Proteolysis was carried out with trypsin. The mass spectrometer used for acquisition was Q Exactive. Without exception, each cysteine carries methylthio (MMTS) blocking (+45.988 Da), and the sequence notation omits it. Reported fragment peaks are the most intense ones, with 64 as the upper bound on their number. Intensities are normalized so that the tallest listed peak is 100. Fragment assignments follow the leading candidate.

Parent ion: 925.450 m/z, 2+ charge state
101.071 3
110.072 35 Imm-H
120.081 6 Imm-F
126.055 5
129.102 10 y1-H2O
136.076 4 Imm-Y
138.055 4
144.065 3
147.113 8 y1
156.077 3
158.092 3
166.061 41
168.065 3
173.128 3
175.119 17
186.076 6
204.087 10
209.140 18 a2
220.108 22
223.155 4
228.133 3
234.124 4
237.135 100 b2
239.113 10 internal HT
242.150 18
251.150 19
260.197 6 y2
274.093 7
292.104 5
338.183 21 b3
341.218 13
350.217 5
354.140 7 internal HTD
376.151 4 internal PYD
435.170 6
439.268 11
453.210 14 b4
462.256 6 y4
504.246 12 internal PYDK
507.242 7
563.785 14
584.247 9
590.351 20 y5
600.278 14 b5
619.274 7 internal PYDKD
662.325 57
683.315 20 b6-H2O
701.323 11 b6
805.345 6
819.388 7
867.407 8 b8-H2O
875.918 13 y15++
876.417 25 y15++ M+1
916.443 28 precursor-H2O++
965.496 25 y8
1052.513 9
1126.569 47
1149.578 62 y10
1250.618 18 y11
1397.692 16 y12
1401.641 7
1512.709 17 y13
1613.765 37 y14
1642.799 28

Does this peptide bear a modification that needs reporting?
No, none to report.

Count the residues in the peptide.
16 residues long.

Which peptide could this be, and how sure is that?
VHTDFTPSPYDKDSLK
Confidence in the match: 99%

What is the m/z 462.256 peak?
Identity of m/z 462.256: y4 - the last 4 residues (DSLK), charge 1+.

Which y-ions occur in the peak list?
y1, y2, y4, y5, y8, y10, y11, y12, y13, y14 and y15.

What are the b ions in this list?
b2, b3, b4, b5 and b6.

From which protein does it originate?
SAM and SH3 domain containing 3 (SASH3, A0A8V0YIF3), residues 183 to 198 (other genes whose proteins hold it: 1).